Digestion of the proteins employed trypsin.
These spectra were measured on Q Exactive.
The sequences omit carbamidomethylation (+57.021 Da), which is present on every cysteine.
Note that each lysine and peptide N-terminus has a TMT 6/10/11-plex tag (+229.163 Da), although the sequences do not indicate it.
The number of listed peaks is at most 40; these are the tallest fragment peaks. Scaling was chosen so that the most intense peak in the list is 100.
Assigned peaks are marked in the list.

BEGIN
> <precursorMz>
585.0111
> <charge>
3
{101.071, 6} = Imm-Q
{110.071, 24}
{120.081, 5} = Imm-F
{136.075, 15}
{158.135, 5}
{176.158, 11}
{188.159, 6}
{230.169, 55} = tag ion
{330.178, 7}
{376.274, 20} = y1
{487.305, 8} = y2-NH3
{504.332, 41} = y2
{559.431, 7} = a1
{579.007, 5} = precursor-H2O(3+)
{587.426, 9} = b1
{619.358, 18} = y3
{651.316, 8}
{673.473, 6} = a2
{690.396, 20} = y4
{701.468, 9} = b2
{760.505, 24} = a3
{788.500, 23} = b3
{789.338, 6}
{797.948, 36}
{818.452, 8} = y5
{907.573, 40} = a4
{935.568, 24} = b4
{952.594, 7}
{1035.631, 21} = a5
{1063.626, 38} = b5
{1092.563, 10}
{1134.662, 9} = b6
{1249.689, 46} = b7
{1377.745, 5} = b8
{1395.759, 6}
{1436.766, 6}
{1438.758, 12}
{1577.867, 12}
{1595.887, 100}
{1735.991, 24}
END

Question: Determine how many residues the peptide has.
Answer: 9 residues long.

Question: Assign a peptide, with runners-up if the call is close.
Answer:
  KNSFQADQK: 0.99

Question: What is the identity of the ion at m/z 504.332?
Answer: For m/z 504.332, the assignment is y2: the last 2 residues (QK), charge 1+.